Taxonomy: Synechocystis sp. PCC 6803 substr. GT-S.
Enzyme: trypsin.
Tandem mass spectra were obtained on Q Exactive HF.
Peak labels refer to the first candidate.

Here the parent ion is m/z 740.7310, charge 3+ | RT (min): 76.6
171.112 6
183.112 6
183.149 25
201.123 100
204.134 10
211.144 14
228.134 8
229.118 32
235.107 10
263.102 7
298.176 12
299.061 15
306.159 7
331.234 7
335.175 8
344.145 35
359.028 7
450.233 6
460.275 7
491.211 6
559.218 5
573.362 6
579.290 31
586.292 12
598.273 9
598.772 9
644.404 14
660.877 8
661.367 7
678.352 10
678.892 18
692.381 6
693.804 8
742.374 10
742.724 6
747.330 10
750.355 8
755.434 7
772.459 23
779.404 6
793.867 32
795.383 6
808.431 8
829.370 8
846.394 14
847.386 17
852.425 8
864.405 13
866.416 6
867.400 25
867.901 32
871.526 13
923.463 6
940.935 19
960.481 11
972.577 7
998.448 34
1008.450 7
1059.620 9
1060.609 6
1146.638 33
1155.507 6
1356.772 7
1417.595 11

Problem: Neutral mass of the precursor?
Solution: Multiplying (m/z − 1.00728) by 3 gives a neutral mass of 2219.171 Da.

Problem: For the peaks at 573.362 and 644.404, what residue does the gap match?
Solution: Observed difference: 71.042. Matching residue: alanine (A). Residue mass: 71.037.

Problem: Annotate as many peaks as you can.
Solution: 1146.64 is y11 | 772.46 is y7 | 678.89 is y13++ | 847.39 is b8-NH3 | 644.40 is y6 | 846.39 is b8-H2O | 871.53 is y8 | 864.41 is b8 | 298.18 is int. PIS | 747.33 is b7-H2O | 1059.62 is y10 | 755.43 is y7-NH3 | 1356.77 is y13 | 972.58 is y9 | 331.23 is y3 | 460.28 is y4 | 573.36 is y5

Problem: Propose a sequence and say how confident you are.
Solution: ETYNSLGVPISSTVQAIQ(+0.98)AIK [99%]

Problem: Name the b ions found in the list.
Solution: b8.

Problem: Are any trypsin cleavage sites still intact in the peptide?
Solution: The peptide contains none.

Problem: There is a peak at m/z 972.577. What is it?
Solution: The signal at m/z 972.577 corresponds to y9, namely the last 9 residues (TVQAIQAIK), charge 1+.

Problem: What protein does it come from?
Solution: Allophycocyanin beta chain (apcB, Q01952), residues 114 to 134.